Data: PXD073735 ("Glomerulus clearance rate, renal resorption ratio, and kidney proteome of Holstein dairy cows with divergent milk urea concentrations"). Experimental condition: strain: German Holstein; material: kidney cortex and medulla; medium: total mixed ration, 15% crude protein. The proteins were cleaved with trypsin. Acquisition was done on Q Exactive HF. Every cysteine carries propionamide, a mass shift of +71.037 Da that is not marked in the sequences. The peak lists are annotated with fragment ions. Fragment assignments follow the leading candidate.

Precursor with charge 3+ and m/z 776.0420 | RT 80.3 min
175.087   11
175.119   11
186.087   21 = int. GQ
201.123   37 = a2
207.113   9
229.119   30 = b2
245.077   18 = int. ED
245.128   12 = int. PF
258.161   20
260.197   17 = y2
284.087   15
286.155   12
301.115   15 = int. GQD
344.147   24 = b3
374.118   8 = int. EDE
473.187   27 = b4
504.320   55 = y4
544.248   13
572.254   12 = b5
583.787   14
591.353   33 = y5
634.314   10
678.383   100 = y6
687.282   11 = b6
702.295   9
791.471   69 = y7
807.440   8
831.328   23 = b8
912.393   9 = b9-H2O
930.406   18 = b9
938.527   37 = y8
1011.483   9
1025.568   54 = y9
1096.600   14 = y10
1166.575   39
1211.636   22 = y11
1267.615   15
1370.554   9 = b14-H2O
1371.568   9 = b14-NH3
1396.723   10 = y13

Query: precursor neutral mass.
2325.104 Da [(m/z − 1.00728) × 3].

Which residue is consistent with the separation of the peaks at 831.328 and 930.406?
The gap amounts to 99.078; the matching residue is valine (V) at residue mass 99.068.

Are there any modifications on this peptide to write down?
Yes, the peptide carries deamidation on N6.

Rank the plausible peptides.
VEDEVN[Deamidated]SGVGQDASFLSSPFLK
Confidence: 0.98